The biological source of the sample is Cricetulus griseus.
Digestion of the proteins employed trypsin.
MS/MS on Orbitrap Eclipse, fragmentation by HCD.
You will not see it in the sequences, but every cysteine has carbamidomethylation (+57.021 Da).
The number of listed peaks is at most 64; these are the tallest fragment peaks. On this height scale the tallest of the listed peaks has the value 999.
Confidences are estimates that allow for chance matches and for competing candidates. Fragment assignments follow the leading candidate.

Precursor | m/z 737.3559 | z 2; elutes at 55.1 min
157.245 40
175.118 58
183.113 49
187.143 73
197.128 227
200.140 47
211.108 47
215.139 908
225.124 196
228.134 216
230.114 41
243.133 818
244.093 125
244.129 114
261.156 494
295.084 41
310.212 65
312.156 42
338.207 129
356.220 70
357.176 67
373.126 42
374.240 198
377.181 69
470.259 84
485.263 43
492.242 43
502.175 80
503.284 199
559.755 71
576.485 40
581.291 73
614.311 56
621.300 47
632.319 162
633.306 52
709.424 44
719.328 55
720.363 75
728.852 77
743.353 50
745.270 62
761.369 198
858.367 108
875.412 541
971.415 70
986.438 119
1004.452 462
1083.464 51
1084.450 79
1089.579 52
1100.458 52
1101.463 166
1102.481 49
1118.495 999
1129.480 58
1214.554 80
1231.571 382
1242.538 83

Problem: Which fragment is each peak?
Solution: 200.140 -> internal LN-CO | 215.139 -> a2 | 225.124 -> b2-H2O | 228.134 -> internal LN | 243.133 -> b2 | 244.093 -> internal NE | 244.129 -> y2-NH3 | 261.156 -> y2 | 338.207 -> b3-H2O | 356.220 -> b3 | 357.176 -> internal LNE | 374.240 -> y3 | 470.259 -> b4 | 485.263 -> y4-H2O | 502.175 -> internal ENEE | 503.284 -> y4 | 559.755 -> y9^2+ | 581.291 -> b5-H2O | 614.311 -> y5-H2O | 632.319 -> y5 | 728.852 -> precursor-NH3^2+ | 743.353 -> y6-H2O | 761.369 -> y6 | 858.367 -> y7-NH3 | 875.412 -> y7 | 971.415 -> b8 | 986.438 -> y8-H2O | 1004.452 -> y8 | 1083.464 -> b9-NH3 | 1100.458 -> b9 | 1101.463 -> y9-NH3 | 1118.495 -> y9 | 1214.554 -> y10-NH3 | 1231.571 -> y10

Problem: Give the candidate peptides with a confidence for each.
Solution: ELLNENEEEINK (99%)

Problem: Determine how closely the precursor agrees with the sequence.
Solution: Calculated m/z 737.3570 implies an error of -1.5 ppm.

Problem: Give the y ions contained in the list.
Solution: y2, y3, y4, y5, y6, y7, y8, y9 and y10.

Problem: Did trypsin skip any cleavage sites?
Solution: No missed cleavages.

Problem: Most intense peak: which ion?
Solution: m/z 1118.495, ion y9, the last 9 residues (NENEEEINK), charge 1+.